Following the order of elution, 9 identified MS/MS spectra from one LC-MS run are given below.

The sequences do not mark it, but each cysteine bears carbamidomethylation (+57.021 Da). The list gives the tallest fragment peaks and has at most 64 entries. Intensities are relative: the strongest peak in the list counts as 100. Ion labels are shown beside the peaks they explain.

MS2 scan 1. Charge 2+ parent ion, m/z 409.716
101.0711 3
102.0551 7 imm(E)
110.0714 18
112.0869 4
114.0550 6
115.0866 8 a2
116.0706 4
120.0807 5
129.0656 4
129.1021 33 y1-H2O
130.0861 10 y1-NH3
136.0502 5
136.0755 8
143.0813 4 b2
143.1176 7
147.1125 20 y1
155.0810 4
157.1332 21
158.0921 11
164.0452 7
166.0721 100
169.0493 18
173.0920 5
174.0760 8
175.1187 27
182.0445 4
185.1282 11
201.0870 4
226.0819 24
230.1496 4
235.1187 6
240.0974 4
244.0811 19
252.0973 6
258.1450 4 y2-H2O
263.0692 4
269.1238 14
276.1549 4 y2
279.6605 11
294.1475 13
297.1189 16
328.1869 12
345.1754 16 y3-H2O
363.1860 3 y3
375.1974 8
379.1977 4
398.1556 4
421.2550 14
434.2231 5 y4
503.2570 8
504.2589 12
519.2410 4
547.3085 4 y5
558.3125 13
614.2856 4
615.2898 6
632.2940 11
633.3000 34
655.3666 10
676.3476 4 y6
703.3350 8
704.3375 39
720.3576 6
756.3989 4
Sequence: AAEIASEK (90%)
Modifications: none; Calculated monoisotopic mass: 817.4181 Da

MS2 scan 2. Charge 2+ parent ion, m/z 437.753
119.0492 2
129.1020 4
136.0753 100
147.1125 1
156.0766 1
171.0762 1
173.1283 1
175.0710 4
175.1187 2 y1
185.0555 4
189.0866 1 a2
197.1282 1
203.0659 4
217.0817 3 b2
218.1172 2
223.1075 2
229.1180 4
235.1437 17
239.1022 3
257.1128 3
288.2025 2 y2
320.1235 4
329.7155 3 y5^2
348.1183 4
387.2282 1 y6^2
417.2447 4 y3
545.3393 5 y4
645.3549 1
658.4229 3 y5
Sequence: TDLKELR (90%)
Modifications: none; Calculated monoisotopic mass: 873.4920 Da

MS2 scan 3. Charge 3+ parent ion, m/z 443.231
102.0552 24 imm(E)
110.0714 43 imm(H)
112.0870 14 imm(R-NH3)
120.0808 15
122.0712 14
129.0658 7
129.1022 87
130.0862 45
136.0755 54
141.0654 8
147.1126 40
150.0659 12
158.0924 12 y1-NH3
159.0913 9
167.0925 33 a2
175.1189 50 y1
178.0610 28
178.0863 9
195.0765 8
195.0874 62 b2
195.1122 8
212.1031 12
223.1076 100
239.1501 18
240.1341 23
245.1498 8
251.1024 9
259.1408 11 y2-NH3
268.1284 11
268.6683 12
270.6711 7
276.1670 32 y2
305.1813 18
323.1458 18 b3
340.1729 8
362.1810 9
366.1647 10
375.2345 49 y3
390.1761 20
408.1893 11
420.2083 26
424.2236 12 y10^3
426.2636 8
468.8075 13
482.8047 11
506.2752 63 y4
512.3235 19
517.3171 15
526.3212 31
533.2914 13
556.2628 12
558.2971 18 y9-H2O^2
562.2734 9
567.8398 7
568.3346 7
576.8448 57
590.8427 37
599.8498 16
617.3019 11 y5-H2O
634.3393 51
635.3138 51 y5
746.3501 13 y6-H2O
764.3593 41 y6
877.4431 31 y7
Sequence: GHQKLEEMVTR (99%)
Modifications: none; Calculated monoisotopic mass: 1326.6714 Da

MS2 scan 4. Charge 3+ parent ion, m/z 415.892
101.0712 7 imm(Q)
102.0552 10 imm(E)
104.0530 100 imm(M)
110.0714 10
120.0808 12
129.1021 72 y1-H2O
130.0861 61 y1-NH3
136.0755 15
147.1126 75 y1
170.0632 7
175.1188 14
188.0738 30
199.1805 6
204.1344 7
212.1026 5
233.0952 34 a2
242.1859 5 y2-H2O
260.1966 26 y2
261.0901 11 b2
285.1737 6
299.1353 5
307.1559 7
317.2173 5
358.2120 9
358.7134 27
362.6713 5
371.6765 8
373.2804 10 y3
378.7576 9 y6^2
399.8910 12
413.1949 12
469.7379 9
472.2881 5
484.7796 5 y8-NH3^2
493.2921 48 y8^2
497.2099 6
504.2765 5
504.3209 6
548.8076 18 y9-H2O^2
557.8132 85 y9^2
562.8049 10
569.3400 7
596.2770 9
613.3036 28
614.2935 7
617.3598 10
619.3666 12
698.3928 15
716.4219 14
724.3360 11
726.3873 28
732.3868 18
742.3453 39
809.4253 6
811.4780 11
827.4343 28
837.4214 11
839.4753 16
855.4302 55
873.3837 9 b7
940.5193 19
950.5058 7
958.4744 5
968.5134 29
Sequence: MENDRVQLLK (99%)
Modifications: none; Calculated monoisotopic mass: 1244.6547 Da

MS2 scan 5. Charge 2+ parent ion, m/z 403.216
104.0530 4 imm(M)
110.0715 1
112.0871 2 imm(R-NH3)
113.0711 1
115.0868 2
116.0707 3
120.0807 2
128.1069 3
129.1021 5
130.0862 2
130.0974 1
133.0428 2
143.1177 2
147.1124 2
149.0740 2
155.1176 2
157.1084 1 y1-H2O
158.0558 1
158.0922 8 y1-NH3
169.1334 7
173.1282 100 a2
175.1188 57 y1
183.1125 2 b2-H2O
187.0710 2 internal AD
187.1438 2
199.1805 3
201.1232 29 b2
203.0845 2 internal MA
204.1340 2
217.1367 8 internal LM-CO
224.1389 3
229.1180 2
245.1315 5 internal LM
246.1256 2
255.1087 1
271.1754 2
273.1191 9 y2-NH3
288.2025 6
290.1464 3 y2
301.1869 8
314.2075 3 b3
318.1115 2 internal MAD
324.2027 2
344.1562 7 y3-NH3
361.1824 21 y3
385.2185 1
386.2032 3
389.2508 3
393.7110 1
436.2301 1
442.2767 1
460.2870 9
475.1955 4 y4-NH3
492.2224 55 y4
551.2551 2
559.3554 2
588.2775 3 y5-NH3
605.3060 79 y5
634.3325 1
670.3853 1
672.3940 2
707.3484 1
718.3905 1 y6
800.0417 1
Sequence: SLLMADR (99%)
Modifications: none; Calculated monoisotopic mass: 804.4164 Da

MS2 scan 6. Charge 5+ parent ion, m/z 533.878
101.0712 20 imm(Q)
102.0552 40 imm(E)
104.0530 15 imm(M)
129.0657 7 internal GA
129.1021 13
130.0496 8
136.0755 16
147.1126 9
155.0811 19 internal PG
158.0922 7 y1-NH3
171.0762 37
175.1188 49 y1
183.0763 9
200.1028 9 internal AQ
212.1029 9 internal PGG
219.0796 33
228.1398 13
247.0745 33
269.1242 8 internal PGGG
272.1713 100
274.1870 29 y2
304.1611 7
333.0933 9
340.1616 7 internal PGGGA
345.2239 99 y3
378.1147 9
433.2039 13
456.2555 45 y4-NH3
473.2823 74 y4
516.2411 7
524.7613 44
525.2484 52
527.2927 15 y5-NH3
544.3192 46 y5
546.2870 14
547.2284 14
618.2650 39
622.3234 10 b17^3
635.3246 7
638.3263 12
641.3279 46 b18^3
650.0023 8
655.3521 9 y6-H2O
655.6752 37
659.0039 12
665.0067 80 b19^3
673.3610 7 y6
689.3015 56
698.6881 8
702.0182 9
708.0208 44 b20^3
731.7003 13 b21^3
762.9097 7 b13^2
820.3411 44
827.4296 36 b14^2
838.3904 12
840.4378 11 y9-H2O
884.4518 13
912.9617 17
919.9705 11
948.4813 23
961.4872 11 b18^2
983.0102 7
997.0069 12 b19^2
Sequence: MTSPSRRPIPCKLEPGGGAEAQAVR (90%)
Modifications: only the fixed ones; Calculated monoisotopic mass: 2664.3588 Da

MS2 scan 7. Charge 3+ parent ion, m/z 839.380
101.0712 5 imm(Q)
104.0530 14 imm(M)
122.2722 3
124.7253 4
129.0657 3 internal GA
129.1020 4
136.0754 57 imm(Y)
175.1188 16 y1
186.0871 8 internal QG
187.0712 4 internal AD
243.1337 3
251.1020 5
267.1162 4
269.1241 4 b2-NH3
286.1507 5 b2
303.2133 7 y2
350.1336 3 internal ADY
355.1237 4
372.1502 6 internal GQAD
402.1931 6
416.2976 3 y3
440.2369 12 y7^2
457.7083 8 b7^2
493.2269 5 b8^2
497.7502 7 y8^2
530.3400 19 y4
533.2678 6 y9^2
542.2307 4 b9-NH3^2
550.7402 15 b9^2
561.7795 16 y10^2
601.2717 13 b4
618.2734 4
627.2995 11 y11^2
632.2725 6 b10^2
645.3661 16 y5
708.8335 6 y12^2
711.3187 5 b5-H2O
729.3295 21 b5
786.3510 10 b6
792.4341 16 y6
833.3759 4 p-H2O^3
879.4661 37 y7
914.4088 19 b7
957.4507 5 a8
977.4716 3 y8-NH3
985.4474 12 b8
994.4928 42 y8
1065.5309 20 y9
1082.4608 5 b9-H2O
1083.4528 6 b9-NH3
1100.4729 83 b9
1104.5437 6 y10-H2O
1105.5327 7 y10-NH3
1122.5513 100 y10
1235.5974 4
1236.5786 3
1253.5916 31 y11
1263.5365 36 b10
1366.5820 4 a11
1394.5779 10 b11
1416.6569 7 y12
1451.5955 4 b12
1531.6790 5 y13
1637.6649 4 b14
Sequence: ERWEQGQADYMGADSFDNIKR (99%)
Modifications: none; Calculated monoisotopic mass: 2515.1186 Da

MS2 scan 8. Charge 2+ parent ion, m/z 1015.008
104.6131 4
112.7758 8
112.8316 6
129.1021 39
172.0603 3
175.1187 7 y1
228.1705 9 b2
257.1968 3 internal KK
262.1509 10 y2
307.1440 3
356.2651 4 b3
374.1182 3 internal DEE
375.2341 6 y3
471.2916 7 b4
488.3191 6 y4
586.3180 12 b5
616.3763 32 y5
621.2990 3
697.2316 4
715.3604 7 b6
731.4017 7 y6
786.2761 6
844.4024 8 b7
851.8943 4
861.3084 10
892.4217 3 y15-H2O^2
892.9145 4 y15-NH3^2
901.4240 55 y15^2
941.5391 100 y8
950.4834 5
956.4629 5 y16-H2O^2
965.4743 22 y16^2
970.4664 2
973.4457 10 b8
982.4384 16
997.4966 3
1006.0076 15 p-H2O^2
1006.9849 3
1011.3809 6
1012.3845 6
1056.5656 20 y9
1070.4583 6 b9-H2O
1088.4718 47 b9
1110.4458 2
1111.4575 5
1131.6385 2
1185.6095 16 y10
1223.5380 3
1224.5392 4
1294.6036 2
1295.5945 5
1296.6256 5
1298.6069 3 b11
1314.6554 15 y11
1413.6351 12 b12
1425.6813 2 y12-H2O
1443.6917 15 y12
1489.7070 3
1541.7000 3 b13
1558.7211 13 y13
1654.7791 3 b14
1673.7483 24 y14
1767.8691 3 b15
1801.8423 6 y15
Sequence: VKKDDEEEDPLDQLISR (99%)
Modifications: none; Calculated monoisotopic mass: 2028.0011 Da

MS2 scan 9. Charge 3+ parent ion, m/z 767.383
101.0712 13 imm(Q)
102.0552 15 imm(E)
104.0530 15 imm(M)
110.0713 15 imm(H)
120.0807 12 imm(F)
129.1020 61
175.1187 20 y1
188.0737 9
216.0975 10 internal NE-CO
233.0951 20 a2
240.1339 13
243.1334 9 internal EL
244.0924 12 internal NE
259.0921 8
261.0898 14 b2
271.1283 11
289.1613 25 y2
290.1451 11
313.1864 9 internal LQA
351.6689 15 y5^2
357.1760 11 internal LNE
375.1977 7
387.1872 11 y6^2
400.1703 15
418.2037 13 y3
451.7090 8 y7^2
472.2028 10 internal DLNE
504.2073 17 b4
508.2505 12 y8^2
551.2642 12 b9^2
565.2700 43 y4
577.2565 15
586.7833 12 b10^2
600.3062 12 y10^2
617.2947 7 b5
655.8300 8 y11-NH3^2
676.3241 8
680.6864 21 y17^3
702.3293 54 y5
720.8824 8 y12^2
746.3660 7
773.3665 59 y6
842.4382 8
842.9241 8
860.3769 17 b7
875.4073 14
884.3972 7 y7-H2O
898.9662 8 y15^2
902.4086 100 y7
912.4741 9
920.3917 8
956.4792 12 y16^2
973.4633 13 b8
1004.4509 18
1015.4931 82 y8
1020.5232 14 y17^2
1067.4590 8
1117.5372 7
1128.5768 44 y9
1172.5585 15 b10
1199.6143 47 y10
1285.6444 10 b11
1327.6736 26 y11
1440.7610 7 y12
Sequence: MEKDLNELQALIEAHFENR (99%)
Modifications: none; Calculated monoisotopic mass: 2299.1267 Da

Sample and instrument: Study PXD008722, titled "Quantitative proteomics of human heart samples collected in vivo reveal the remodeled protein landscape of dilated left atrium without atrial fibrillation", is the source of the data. Sample origin: Homo sapiens. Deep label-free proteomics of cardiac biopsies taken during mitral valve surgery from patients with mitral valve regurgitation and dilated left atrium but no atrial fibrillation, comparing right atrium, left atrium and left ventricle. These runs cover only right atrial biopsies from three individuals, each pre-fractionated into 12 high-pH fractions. Peptides were produced with trypsin as the protease. Fragmentation was carried out by HCD, with Q Exactive as the instrument.